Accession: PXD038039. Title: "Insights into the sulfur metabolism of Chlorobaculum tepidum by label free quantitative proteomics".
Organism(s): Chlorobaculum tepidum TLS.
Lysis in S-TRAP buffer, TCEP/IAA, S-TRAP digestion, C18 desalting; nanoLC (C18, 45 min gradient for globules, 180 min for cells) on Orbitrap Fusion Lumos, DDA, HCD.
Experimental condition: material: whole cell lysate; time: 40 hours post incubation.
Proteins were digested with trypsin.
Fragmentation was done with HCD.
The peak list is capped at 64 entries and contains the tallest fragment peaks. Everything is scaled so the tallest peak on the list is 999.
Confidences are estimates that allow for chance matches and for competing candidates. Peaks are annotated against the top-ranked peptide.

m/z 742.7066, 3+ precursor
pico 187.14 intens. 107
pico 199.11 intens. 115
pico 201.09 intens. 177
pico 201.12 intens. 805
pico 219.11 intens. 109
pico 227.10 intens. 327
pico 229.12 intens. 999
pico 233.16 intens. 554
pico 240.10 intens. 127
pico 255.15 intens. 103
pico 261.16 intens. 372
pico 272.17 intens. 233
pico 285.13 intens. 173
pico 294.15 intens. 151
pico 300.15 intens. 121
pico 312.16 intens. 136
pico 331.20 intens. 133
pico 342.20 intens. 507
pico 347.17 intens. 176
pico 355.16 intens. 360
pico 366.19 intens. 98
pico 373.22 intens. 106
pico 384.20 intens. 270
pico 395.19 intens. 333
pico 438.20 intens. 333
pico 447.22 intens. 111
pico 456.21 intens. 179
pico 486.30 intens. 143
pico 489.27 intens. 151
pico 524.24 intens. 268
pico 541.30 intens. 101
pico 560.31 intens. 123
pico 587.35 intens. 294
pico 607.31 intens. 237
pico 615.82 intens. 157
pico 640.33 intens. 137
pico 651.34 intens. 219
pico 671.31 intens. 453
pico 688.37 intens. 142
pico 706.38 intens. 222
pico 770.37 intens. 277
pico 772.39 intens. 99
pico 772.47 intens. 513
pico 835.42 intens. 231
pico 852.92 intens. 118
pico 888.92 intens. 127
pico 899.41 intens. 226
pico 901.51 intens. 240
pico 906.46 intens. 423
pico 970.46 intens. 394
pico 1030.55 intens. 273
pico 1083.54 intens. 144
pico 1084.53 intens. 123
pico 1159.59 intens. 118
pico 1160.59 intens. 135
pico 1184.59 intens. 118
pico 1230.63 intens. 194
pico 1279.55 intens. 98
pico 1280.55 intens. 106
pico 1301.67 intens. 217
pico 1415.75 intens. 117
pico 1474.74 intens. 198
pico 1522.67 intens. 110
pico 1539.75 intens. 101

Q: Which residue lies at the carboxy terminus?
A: That is lysine (K).

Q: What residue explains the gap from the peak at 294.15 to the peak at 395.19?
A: Spacing 101.04 -> threonine (T), residue mass 101.05.

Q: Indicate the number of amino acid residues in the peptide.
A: The peptide has 19 residues.

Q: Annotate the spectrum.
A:
| m/z | ion |
|---|---|
| 294.15 | y2 +M(+15.99)K |
| 395.19 | y3 +T |
| 524.24 | y4 +E |
| 671.31 | y5 +F |
| 770.37 | y6 +V |
| 899.41 | y7 +E |
| 970.46 | y8 +A |
| 1083.54 | y9 +L |
| 1184.59 | y10 +T |
| 229.12 | b2 +DL |
| 342.20 | b3 +I |
| 489.27 | b4 +F |
| 560.31 | b5 +A |
| 688.37 | b6 +Q |
| 331.20 | y3-CH4SO |
| 607.31 | y5-CH4SO |
| 706.38 | y6-CH4SO |
| 835.42 | y7-CH4SO |
| 906.46 | y8-CH4SO |
| 1474.74 | y13-CH4SO |
| 201.12 | a2 |
| 300.15 | int(AEV) |
| 347.17 | int(FAQ) |
| 355.16 | int(QPE) |
| 447.22 | int(AEVF) |
| 456.21 | int(PEQT) |
| 640.33 | int(PEQTLA) |

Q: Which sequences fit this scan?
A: DLIFAQPEQTLAEVFETM(+15.99)K [99%]
Likely also present: FLVFHPAWGYFAHEYGLEQIAAEEEGKTLTPR, 5+, precursor 742.17. Ions: b2 261.16, y2 272.17, y3 373.22, y4 486.30, y5 587.35, y7 772.47, y8 901.51, y9 1030.55, y10 1159.59, y11 1230.63, y12 1301.67